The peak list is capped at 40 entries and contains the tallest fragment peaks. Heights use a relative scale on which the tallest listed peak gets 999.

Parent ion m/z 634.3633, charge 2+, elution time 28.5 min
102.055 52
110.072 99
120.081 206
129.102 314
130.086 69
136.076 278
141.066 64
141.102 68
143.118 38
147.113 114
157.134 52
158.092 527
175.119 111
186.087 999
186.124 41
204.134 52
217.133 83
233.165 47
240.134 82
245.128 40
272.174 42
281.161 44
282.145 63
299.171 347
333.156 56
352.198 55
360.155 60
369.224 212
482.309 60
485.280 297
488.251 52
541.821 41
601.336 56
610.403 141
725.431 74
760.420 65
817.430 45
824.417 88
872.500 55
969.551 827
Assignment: NAIPFDKLPPR
Probability: 0.99
Runners-up: none
Calculated mass: 1266.7085 Da | Error: +2.8 ppm | Share of listed intensity explained: 73% | Protein match: Serine hydroxymethyltransferase (glyA, B5Y8G6) | Taxon: Coprothermobacter proteolyticus | Neutral mass: 1266.712 Da
Peak identities:
102.055 52 none
110.072 99 none
120.081 206 immonium F
129.102 314 none
130.086 69 none
136.076 278 none
141.066 64 none
141.102 68 none
143.118 38 none
147.113 114 none
157.134 52 none
158.092 527 a2
175.119 111 y1
186.087 999 b2
186.124 41 none
204.134 52 none
217.133 83 int. PF-CO
233.165 47 none
240.134 82 none
245.128 40 int. PF
272.174 42 y2
281.161 44 b3-H2O
282.145 63 b3-NH3
299.171 347 b3
333.156 56 none
352.198 55 y3-NH3
360.155 60 int. PFD
369.224 212 y3
482.309 60 y4
485.280 297 y8++
488.251 52 int. PFDK
541.821 41 y9++
601.336 56 int. PFDKL
610.403 141 y5
725.431 74 y6
760.420 65 none
817.430 45 none
824.417 88 none
872.500 55 y7
969.551 827 y8

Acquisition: Peptides were produced with trypsin as the protease. Instrument and fragmentation method: Q Exactive, HCD.